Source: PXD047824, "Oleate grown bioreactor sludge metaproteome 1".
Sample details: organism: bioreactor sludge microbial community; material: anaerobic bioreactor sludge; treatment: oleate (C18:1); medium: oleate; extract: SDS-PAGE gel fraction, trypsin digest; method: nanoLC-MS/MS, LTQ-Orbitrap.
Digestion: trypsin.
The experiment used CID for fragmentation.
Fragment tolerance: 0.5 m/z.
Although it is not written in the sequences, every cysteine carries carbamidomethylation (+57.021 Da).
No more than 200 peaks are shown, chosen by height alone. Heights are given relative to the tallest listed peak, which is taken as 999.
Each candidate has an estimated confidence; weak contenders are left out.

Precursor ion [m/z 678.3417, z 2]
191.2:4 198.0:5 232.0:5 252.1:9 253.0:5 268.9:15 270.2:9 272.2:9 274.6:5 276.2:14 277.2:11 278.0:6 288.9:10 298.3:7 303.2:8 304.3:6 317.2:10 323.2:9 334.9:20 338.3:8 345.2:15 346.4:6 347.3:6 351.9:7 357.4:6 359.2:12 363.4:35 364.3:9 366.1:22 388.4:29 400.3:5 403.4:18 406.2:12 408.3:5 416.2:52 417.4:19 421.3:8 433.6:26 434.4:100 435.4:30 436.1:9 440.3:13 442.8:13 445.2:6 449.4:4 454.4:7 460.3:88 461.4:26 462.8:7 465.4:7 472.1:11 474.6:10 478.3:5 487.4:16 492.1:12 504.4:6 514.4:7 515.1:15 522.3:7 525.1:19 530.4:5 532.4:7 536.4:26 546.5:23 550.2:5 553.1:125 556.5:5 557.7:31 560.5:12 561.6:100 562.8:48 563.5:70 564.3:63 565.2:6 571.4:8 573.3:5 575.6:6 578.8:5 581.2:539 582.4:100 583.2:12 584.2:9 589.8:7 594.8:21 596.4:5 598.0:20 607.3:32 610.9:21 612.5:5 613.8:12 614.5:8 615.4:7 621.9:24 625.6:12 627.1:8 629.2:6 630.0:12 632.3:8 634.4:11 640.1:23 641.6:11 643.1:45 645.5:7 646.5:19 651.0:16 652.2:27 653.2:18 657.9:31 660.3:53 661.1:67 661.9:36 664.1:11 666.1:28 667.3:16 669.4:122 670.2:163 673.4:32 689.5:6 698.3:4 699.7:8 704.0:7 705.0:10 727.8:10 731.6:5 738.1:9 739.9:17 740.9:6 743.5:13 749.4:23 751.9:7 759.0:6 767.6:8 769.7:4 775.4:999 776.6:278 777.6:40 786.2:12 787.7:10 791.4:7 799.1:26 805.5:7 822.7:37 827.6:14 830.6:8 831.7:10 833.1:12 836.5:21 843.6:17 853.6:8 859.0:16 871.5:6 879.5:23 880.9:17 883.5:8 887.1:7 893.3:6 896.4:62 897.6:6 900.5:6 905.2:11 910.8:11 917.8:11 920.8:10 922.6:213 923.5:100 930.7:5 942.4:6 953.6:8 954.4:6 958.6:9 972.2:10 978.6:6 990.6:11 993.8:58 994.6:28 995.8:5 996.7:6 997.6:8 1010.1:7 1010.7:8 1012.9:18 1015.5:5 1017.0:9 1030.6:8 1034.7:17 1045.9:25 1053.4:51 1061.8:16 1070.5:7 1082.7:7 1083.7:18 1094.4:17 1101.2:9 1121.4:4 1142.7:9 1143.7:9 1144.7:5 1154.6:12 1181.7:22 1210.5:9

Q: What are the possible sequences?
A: FSQAFPAFGVER
Reliability: very high, 99%

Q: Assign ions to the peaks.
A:
* 460.3 = y(4)+
* 607.3 = y(5)+
* 775.4 = y(7)+
* 388.4 = y(7)++
* 922.6 = y(8)+
* 993.8 = y(9)+
* 561.6 = y(10)++
* 363.4 = b(3)+
* 434.4 = b(4)+
* 581.2 = b(5)+
* 749.4 = b(7)+
* 896.4 = b(8)+
* 1181.7 = b(11)+
* 416.2 = b(4)-H2O+
* 563.5 = b(5)-H2O+
* 564.3 = b(5)-NH3+
* 879.5 = b(8)-NH3+
* 669.4 = precursor-H2O++
* 670.2 = precursor-NH3++
* 364.3 = b(3)+ isotope
* 417.4 = b(4)-H2O+ isotope
* 435.4 = b(4)+ isotope
* 461.4 = y(4)+ isotope
* 565.2 = b(5)-NH3+ isotope
* 582.4 = b(5)+ isotope
* 776.6 = y(7)+ isotope
* 923.5 = y(8)+ isotope
* 994.6 = y(9)+ isotope

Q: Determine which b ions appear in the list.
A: b3, b4, b5, b7, b8 and b11.

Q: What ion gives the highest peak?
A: m/z 775.4 is due to y(7)+, that is, the last 7 residues (PAFGVER), charge 1+.